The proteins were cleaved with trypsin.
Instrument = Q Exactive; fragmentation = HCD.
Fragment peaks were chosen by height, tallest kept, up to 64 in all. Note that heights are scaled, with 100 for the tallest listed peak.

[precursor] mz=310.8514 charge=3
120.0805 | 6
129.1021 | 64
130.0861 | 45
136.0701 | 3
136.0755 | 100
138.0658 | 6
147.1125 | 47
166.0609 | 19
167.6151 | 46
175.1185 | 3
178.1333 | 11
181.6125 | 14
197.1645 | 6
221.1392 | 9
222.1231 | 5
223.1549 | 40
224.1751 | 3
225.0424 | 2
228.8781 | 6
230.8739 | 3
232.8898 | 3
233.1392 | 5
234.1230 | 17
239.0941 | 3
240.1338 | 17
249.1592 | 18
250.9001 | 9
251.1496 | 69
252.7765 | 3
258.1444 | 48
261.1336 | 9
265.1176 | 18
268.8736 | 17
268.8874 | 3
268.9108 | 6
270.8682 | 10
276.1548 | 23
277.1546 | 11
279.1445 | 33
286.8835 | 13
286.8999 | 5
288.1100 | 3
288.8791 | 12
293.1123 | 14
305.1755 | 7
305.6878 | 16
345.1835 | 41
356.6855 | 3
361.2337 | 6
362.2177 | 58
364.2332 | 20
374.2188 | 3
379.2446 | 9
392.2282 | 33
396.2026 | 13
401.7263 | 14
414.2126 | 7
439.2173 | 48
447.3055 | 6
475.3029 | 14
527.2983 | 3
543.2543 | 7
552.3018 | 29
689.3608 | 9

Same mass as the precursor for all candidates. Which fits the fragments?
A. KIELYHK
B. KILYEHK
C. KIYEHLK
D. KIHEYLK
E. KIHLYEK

Answer: E
Matched b and y fragment ions: 4 for A, 4 for B, 4 for C, 6 for D and 8 for E.

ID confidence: 99%
What each peak is: 129.1021 [y1-H2O], 130.0861 [y1-NH3], 136.0755 [imm(Y)], 147.1125 [y1], 181.6125 [b3-NH3++], 223.1549 [IH-CO internal], 224.1751 [b2-H2O], 249.1592 [LY-CO internal], 251.1496 [IH internal], 258.1444 [y2-H2O], 265.1176 [YE-CO internal], 276.1548 [y2], 277.1546 [LY internal], 293.1123 [YE internal], 305.1755 [precursor-NH3+++], 345.1835 [y5++], 361.2337 [b3-H2O], 362.2177 [b3-NH3], 364.2332 [IHL internal], 379.2446 [b3], 401.7263 [y6++], 414.2126 [HLY internal], 439.2173 [y3], 475.3029 [b4-NH3], 527.2983 [IHLY internal], 543.2543 [HLYE internal], 552.3018 [y4], 689.3608 [y5]